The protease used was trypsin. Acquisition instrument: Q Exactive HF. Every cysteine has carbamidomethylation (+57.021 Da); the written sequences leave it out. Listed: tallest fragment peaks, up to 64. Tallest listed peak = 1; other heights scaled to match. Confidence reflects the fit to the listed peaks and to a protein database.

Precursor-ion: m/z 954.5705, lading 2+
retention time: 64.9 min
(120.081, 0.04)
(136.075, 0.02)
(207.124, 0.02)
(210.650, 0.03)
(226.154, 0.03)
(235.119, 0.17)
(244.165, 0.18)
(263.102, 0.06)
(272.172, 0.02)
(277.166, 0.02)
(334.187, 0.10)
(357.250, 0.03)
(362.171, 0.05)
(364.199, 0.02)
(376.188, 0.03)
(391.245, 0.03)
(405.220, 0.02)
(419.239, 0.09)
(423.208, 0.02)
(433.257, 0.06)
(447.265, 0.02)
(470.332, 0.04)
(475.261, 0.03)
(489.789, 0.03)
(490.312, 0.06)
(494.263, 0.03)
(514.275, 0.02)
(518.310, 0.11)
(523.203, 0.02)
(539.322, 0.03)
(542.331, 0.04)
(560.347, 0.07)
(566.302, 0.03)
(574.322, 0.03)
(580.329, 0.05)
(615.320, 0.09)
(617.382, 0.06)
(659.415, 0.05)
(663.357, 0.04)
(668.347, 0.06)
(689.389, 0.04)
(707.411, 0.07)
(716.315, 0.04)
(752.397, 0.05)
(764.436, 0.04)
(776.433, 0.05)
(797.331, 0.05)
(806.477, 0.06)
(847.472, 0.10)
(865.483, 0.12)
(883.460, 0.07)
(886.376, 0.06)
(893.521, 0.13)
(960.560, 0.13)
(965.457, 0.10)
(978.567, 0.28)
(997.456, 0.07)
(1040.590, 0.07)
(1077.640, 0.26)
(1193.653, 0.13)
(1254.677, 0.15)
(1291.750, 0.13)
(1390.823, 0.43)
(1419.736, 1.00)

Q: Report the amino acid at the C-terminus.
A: Lysine, symbol K.

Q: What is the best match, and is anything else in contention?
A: IAPHVVFTLVFVDLLPK
Confidence in the match: high

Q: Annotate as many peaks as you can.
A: {"y12": 1390.82, "b9": 978.57, "b10": 1077.64, "y2": 244.17, "b9-H2O": 960.56, "y11": 1291.75, "b8": 865.48, "b5": 518.31, "b8-H2O": 847.47, "int(PHV)": 334.19, "b4": 419.24, "a5": 490.31, "b6": 617.38, "b8++": 433.26, "b14++": 776.43, "int(FVD)": 362.17, "y4": 470.33, "imm. F": 120.08, "b7": 764.44, "y2-H2O": 226.15, "a4": 391.25, "b10++": 539.32, "y3": 357.25, "b9++": 489.79, "int(APHV)": 405.22}

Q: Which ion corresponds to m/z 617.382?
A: Ion: b6. m/z: 617.382. Corresponds to the first 6 residues (IAPHVV), charge 1+.

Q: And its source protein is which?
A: Uncharacterized protein (PPAR00522_LOCUS8147, A0A6U0UXS4, Polytomella parva), residues 276 to 292.

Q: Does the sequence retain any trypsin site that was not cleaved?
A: No.

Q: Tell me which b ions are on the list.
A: b4, b5, b6, b7, b8, b9, b10 and b14.